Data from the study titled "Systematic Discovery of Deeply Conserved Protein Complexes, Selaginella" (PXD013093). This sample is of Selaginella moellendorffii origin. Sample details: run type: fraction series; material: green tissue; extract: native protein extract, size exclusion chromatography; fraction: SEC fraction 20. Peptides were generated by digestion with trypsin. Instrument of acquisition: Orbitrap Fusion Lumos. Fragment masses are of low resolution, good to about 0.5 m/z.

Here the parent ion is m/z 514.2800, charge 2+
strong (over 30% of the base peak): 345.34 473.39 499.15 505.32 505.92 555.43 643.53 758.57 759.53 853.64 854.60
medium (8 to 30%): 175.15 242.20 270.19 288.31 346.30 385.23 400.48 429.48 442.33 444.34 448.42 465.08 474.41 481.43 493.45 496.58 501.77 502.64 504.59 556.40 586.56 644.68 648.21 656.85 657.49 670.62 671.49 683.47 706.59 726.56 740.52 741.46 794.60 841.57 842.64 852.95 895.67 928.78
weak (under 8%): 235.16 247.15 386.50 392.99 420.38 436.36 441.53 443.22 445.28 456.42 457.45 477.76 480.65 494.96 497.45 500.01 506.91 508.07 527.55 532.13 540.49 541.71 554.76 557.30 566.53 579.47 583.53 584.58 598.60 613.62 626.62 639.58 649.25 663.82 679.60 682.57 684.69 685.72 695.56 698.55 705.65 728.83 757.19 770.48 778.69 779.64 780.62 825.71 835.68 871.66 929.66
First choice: [Acetyl]-GAVDGIQGIR
Conf.: confident
Alternative assignments: none
Mods: acetylation on the N-terminus
Chemical formula: C43H74N14O15
Monoisotopic mass: 1026.5458 Da
Precursor mass error: -0.4 ppm
Share of listed intensity explained: 53%
Order not fixed by the main ion series: none
Peak assignments: y7 758.57, b9 853.64, b6 555.43, y4 473.39, y3 345.34, y6 643.53, y7 M+1 759.53, precursor-H2O(2+) 505.32, b9 M+1 854.60, b8 740.52, b3 270.19, b6 M+1 556.40, y8(2+) 429.48, y6 M+1 644.68, b7 683.47, y1 175.15, b5 442.33, b4 385.23, y4 M+1 474.41, b8 M+1 741.46, y9 928.78, y9(2+) 465.08, y2 288.31, a3 242.20, y5 586.56, y9 M+1 929.66